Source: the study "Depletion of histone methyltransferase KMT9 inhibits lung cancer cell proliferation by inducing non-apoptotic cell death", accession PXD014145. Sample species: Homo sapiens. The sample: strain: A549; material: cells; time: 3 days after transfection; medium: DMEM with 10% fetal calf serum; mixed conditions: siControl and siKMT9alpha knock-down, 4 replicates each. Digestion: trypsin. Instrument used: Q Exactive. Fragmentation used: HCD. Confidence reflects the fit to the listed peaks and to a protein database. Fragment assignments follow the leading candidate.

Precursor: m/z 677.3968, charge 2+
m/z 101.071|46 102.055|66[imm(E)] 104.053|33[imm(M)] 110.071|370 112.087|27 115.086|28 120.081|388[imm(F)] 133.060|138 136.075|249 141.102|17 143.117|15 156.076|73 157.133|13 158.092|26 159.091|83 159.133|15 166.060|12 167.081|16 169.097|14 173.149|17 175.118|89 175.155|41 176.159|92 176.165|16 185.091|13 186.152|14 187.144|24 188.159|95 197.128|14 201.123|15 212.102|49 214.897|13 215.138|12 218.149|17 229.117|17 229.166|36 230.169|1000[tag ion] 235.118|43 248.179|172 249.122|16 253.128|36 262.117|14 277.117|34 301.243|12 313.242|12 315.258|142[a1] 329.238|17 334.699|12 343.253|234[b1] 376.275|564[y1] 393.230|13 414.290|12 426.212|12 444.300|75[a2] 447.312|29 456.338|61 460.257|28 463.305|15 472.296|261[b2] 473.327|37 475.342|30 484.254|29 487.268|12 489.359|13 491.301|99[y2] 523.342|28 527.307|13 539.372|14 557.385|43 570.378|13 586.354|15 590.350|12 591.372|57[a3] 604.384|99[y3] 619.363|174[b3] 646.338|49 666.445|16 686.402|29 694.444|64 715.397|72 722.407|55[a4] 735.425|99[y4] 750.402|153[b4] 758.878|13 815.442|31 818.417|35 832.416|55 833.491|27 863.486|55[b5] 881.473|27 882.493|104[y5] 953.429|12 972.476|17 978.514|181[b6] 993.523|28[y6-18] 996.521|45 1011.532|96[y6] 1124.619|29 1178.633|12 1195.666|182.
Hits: {"(+229.16)-LEFMLDK(+229.16)": 0.99}
Modifications: a TMT 6/10/11-plex tag on the N-terminus and a TMT 6/10/11-plex tag on K7 | Precursor error: +0.8 ppm | Backbone bonds with an ion: 6 of 6 | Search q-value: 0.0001 | Protein: PDZ domain-containing protein 8 (PDZD8, Q8NEN9) | Location: 1036-1042 | Species: Homo sapiens